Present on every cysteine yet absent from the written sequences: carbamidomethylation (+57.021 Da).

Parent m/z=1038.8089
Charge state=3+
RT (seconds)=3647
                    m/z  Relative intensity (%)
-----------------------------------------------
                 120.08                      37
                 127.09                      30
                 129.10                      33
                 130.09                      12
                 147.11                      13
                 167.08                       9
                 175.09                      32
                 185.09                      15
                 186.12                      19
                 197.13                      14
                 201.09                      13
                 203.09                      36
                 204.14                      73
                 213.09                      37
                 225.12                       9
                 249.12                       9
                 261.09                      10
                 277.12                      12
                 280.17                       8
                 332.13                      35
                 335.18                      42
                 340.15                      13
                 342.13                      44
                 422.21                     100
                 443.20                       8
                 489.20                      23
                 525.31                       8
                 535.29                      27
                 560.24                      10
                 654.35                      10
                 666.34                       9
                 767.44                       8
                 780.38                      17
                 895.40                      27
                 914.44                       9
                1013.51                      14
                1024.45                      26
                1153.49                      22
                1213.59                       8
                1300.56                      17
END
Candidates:
  AMEIDPSLGVAELPDEFFEEDNMLSMGK	0.99
PTMs: none
Theoretical neutral mass: 3113.3919 Da
Mass error: +4.1 ppm
Source protein: ATPase GET3 (GET3, O43681)
Protein's organism: Homo sapiens
Precursor neutral mass: 3113.405 Da
Order taken from the database: A1-M2, I4-D5, P6-G9, A11-E12, L13-F17
Ions assigned: 147.11 is y(1), 204.14 is y(2), 335.18 is y(3), 422.21 is y(4), 535.29 is y(5), 666.34 is y(6), 780.38 is y(7), 895.40 is y(8), 1024.45 is y(9), 1153.49 is y(10), 1300.56 is y(11), 203.09 is b(2), 332.13 is b(3), 560.24 is b(5), 914.44 is b(9), 1013.51 is b(10), 1213.59 is b(12), 129.10 is y(1)-H2O, 130.09 is y(1)-NH3, 186.12 is y(2)-H2O, 175.09 is a(2), 167.08 is int PS-H2O, 185.09 is int PS, 201.09 is int AE, 213.09 is int DP, 249.12 is int EF-CO, 261.09 is int ME, 277.12 is int EF, 342.13 is int PDE, 489.20 is int MEID, 525.31 is int PSLGVA, 120.08 is Imm-F

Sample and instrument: Source species: Homo sapiens. The experiment used HCD for fragmentation.